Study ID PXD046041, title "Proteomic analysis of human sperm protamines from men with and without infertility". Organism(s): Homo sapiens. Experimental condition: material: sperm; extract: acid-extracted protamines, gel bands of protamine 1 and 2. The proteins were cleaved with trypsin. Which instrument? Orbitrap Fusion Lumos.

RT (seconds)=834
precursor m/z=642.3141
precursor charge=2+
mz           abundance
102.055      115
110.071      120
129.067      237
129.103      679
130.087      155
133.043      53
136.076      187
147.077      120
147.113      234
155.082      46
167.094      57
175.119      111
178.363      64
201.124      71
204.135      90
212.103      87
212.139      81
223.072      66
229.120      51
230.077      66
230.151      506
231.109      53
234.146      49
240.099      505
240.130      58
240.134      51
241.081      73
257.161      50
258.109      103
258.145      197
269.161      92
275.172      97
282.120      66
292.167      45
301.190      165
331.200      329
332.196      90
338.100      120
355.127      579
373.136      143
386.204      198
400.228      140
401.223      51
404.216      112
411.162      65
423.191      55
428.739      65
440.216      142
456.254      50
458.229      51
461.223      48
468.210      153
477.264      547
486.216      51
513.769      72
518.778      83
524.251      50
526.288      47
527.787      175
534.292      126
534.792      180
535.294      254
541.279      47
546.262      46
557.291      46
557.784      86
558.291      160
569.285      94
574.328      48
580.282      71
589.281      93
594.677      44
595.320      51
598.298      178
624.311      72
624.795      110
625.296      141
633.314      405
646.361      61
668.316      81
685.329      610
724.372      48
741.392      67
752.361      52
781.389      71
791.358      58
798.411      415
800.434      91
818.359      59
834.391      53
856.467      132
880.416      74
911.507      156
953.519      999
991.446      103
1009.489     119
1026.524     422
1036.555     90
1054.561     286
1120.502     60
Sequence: EQDLLSH(cam)EQK
Chance of being right: 75%
Measured neutral mass: 1282.614 Da
Annotation: y1 at 147.11 | y2 at 275.17 | y3 at 404.22 | y4 at 598.30 | y5 at 685.33 | y6 at 798.41 | y7 at 911.51 | y7++ at 456.25 | y8 at 1026.52 | y8++ at 513.77 | b2 at 258.11 | b3 at 373.14 | b4 at 486.22 | b7 at 880.42 | y1-H2O at 129.10 | y1-NH3 at 130.09 | y2-H2O at 257.16 | y2-NH3 at 258.15 | y3-H2O at 386.20 | y4-H2O at 580.28 | y6-NH3 at 781.39 | y8-NH3 at 1009.49 | y9-NH3++ at 569.29 | b2-H2O at 240.10 | b2-NH3 at 241.08 | b3-H2O at 355.13 | b4-H2O at 468.21 | b8-H2O at 991.45 | b9-NH3 at 1120.50 | a1 at 102.06 | a4 at 458.23 | precursor-H2O++ at 633.31 | internal-SH(cam)E at 411.16 | internal-LSH(cam)E at 524.25 | imm(H) at 110.07